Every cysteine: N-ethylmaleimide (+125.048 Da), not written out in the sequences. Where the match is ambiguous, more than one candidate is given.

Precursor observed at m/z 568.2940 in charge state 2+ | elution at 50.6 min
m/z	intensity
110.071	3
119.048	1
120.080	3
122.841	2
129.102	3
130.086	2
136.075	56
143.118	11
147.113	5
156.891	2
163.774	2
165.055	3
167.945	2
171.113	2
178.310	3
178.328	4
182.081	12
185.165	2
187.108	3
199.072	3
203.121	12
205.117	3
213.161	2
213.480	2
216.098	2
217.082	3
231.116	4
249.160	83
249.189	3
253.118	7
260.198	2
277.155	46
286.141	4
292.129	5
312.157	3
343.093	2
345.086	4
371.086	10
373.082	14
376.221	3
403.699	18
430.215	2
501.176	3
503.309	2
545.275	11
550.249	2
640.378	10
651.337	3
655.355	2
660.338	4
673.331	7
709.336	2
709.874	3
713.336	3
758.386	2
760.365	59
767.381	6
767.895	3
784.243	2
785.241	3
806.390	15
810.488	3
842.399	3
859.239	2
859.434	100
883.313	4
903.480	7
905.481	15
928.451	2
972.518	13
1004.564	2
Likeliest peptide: YLVSQGCIK, probability 99%
Modified residues: only the fixed ones
Formula: C51H82N12O15S
Precursor error: -0.8 ppm
Intensity explained: 62%
Bond coverage: 7 of 8
Neutral mass: 1134.573 Da
Matched peaks: 129.102 is y1-H2O, 130.086 is y1-NH3, 136.075 is immonium Y, 147.113 is y1, 185.165 is int. LV-CO, 187.108 is int. VS, 213.161 is int. LV, 216.098 is int. SQ, 249.160 is a2, 260.198 is y2, 277.155 is b2, 376.221 is b3, 501.176 is int. SQGC, 545.275 is y4, 673.331 is y5, 760.365 is y6, 842.399 is y7-NH3, 859.434 is y7, 972.518 is y8

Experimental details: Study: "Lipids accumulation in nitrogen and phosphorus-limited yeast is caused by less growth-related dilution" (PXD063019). The study's record names Yarrowia lipolytica and Rhodotorula toruloides. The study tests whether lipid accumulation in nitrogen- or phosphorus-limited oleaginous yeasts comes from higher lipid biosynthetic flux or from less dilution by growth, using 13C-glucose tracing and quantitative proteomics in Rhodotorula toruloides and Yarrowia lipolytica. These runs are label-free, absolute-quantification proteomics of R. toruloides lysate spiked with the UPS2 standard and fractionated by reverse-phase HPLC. Sample details: strain: IFO0880; material: cells; method: label-free data-dependent acquisition, Orbitrap Fusion Lumos. Digestion: trypsin. The spectra were recorded with HCD fragmentation.